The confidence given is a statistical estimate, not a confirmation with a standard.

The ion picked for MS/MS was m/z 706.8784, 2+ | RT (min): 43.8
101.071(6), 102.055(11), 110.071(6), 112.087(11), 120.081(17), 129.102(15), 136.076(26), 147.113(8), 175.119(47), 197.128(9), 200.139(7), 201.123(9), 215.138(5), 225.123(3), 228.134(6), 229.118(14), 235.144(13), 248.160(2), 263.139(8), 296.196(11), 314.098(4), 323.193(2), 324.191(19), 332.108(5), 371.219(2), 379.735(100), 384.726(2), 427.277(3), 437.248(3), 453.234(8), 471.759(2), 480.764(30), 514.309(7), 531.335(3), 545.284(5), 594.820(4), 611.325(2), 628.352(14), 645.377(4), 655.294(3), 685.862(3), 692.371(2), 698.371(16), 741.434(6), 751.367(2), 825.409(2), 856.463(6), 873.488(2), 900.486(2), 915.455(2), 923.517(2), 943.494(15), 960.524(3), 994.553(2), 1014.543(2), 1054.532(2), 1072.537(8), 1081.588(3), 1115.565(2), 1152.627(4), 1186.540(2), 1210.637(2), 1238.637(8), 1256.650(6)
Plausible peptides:
1) (pyro)-QLVESDINSLRR (99%)
PTMs: cyclisation to pyroglutamate on the N-terminus
Molecular formula: C59H101N19O21
Precursor neutral mass: 1411.742 Da
Fragment matches:
* 101.071 = immonium Q
* 102.055 = immonium E
* 112.087 = immonium R-NH3
* 175.119 = y1
* 197.128 = a2
* 200.139 = int. IN-CO
* 201.123 = int. SL
* 225.123 = b2
* 228.134 = int. IN
* 229.118 = int. VE
* 296.196 = a3
* 314.098 = int. ESD-H2O
* 324.191 = b3
* 332.108 = int. ESD
* 371.219 = y6-NH3 2+
* 379.735 = y6 2+
* 427.277 = y3-NH3
* 437.248 = y7 2+
* 453.234 = b4
* 471.759 = y8-H2O 2+
* 480.764 = y8 2+
* 514.309 = y4-NH3
* 531.335 = y4
* 545.284 = y9 2+
* 594.820 = y10 2+
* 628.352 = y5-NH3
* 645.377 = y5
* 655.294 = b6
* 698.371 = p-NH3 2+
* 741.434 = y6-NH3
* 856.463 = y7-NH3
* 873.488 = y7
* 943.494 = y8-NH3
* 960.524 = y8
* 1072.537 = y9-NH3
* 1210.637 = a11
* 1238.637 = b11

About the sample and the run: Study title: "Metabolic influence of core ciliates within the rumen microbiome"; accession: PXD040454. Sample species: Capra hircus. The digest was prepared with trypsin. MS used: Q Exactive HF.